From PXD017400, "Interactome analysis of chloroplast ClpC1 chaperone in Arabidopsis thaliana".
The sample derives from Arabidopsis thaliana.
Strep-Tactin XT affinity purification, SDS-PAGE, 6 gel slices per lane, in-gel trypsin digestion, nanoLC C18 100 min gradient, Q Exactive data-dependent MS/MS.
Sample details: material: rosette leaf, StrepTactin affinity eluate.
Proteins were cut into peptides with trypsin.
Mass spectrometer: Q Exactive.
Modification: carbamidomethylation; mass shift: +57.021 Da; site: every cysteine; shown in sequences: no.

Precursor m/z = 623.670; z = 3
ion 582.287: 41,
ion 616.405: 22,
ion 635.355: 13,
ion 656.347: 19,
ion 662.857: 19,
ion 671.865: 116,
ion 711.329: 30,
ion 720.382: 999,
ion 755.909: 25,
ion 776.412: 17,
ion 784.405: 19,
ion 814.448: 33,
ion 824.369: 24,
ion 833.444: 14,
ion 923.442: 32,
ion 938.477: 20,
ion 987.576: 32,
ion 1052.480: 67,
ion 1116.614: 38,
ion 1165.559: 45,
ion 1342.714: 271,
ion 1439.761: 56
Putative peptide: ATVSAPPEEEEIVELKK
P(correct): 90%
Other possibilities: none
Mods: none | Elemental formula: C82H137N19O30 | Calculated mass: 1867.9779 Da | Share of listed intensity explained: 81% | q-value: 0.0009 | Termini: one end was not made by the enzyme
Annotated peaks: 616.405 is y5, 987.576 is y8, 1116.614 is y9, 1342.714 is y11, 671.865 is y11++, 1439.761 is y12, 720.382 is y12++, 755.909 is y13++, 662.857 is y11-H2O++